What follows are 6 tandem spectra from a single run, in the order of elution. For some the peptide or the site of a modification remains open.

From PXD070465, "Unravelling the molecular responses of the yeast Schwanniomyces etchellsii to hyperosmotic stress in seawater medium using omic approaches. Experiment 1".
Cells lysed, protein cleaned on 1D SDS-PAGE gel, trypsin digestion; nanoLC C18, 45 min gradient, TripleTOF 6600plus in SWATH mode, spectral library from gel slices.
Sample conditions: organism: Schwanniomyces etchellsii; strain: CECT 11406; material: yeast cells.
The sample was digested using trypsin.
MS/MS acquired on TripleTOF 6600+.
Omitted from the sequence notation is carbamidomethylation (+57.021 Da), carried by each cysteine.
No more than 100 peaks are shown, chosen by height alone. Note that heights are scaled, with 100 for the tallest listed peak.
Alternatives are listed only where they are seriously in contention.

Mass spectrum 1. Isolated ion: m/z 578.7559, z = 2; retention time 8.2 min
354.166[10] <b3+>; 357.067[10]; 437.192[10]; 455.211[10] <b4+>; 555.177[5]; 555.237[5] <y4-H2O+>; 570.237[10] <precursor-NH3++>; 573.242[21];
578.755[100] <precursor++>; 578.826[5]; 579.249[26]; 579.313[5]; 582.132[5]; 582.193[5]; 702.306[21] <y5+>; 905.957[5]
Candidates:
1. (-17.03)-QELTETCHR [60%]

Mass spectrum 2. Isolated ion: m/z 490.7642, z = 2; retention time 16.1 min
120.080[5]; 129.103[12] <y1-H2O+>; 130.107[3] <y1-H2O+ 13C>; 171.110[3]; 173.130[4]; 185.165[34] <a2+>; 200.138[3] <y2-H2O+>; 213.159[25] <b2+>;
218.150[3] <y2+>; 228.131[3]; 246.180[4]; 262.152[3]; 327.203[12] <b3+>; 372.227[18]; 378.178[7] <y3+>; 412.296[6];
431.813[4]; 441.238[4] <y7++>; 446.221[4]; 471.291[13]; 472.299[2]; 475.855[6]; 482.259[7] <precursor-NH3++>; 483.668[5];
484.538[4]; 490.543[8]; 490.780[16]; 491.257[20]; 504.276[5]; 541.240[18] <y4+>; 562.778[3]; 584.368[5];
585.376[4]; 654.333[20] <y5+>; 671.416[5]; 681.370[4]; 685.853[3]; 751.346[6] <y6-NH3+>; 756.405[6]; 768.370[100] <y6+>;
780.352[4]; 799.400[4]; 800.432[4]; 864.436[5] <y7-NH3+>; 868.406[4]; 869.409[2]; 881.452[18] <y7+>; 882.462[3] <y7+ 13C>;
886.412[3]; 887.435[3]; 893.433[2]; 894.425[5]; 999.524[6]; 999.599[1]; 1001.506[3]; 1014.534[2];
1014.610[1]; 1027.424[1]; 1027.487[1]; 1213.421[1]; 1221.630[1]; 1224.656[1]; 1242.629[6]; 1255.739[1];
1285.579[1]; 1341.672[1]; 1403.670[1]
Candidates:
1. VLNLYCAK [99%]
Mods: only the fixed ones
Theoretical neutral mass: 979.5161 Da
Precursor mass error: -2.3 ppm
Bonds covered: 6 of 7

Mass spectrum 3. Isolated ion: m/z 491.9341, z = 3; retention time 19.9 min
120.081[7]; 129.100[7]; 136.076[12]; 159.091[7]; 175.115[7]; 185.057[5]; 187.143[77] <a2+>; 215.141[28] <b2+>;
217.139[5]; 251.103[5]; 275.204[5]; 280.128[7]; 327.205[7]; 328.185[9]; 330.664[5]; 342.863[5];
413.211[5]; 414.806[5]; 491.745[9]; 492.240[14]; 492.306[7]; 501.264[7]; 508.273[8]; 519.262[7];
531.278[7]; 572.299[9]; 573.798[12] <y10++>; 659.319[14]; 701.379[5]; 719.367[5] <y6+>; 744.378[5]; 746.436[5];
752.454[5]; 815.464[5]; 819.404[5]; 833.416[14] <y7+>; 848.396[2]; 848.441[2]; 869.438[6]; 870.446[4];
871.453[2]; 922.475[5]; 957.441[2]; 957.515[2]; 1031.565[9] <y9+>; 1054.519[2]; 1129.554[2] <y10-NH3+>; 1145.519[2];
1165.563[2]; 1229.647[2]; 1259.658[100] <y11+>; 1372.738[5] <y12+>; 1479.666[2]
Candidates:
1. TILDVVNESAEKR [98%]
Mods: none
Theoretical neutral mass: 1472.7835 Da
Precursor mass error: -2.0 ppm
Bonds covered: 6 of 12

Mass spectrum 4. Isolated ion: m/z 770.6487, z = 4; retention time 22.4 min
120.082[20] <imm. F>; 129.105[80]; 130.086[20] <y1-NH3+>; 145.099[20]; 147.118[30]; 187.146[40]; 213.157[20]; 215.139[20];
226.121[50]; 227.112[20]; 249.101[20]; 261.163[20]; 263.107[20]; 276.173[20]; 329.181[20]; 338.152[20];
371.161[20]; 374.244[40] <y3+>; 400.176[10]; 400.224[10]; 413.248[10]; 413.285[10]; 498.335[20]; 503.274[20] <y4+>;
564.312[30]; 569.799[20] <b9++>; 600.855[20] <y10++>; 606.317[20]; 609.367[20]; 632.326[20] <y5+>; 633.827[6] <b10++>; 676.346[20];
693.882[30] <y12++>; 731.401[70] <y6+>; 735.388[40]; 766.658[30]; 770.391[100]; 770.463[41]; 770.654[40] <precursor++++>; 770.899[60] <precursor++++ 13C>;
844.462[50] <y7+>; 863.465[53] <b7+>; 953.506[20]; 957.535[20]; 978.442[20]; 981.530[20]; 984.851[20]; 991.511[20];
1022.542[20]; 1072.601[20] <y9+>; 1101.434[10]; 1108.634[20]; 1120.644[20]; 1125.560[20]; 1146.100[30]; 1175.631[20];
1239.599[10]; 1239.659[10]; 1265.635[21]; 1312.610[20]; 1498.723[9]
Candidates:
1. KLDQIHQQFQSNPEADKDLLVEEINK [90%]
Mods: none
Theoretical neutral mass: 3078.5622 Da
Precursor mass error: +1.1 ppm
Bonds covered: 11 of 25

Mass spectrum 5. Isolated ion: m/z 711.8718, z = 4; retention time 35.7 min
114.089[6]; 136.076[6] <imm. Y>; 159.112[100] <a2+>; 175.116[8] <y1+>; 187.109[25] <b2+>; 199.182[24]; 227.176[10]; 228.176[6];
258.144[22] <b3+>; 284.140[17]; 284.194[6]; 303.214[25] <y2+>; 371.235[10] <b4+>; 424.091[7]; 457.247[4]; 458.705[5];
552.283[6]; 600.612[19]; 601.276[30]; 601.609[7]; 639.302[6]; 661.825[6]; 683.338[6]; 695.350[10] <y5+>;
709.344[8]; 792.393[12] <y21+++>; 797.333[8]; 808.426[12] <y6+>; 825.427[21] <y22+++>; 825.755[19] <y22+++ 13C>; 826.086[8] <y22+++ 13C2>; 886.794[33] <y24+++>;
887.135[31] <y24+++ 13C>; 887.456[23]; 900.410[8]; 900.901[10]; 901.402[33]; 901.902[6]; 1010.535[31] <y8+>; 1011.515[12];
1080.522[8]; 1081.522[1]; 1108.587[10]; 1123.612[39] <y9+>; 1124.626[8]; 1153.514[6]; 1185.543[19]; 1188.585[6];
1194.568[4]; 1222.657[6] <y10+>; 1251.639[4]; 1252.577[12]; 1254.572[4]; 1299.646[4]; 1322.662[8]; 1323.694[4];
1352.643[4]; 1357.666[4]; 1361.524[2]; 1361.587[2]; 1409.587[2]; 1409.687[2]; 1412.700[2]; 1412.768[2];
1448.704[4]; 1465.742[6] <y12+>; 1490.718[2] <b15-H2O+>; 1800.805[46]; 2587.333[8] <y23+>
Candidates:
1. SVALVCGSHAANVLENVLTTLNYDKR [90%]
Mods: only the fixed ones
Theoretical neutral mass: 2843.4600 Da
Precursor mass error: -0.7 ppm
Bonds covered: 12 of 25

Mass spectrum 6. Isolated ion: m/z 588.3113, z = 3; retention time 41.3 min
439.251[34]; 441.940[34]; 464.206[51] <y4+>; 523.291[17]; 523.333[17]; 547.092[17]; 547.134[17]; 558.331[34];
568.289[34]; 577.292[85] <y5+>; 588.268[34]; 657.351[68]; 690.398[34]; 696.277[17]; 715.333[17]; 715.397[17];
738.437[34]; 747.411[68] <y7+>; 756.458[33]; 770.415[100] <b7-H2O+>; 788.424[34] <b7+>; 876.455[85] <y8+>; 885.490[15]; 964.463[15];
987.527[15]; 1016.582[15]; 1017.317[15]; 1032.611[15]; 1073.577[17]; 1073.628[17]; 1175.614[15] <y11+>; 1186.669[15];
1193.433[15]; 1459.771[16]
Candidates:
1. IIEMTSIVEGIIDSSR [90%]
Mods: none
Theoretical neutral mass: 1761.9183 Da
Precursor mass error: -3.5 ppm
Bonds covered: 6 of 15